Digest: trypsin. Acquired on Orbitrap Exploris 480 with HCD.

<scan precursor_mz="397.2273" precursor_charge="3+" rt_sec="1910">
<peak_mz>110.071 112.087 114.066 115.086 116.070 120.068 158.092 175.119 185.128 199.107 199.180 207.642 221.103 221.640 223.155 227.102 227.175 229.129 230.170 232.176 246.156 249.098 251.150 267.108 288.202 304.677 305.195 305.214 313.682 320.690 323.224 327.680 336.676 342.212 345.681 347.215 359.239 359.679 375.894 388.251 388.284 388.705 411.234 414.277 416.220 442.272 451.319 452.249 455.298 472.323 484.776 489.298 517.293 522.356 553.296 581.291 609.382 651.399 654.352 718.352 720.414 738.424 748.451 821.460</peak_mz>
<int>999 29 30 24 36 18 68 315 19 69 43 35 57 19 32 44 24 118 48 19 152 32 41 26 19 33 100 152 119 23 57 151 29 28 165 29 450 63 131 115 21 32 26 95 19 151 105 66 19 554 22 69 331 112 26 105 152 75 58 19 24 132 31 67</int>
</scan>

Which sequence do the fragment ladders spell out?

Precursor record: m/z 397.2273 | charge 3+ | neutral mass 1188.660 Da.

Reading from the C-terminal end, the y series starts at water plus a proton (19.018):
y1 175.119: +156.101 = R
y2 246.156: +71.037 = A
y3 359.239: +113.083 = L/I
y4 472.323: +113.084 = L/I
y5 609.382: +137.059 = H
y6 738.424: +129.042 = possibly E
Gap between the last y ion and the whole peptide (MH+): 451.24 = M(+15.99) with the terminal +304.21

b series from the N-terminal end, starting value H+ (1.007):
b1 452.249: +451.242 = M(+15.99) with the terminal +304.21
b2 581.291: +129.042 = possibly E
b3 718.352: +137.061 = H

Reading, N- to C-terminus: [+304.2071]-M[+15.9949]<129.042>HLLAR (unresolved stretches are given as masses). Mass does not tell L from I, so L stands for either.

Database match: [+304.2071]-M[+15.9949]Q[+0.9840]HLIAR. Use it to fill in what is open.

The gap of 129.042 is Q[+0.9840], calculated 129.043.
Whole peptide: calculated 1188.661 Da, measured 1188.660.

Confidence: 99%
Peak annotations:
110.071	immonium H
112.087	immonium R-NH3
158.092	y(1)-NH3
175.119	y(1)
185.128	int. IA
199.180	int. LI-CO
223.155	int. HL-CO
227.175	int. LI
229.129	y(2)-NH3
246.156	y(2)
251.150	int. HL
267.108	int. Q[+0.9840]H
305.195	y(5)++
305.214	cleaved tag
342.212	y(3)-NH3
359.239	y(3)
359.679	b(3)++
375.894	p-CH4SO+++
416.220	b(4)++
452.249	b(1)
455.298	y(4)-NH3
472.323	y(4)
517.293	b(2)-CH4SO
553.296	a(2)
581.291	b(2)
609.382	y(5)
654.352	b(3)-CH4SO
718.352	b(3)
738.424	y(6)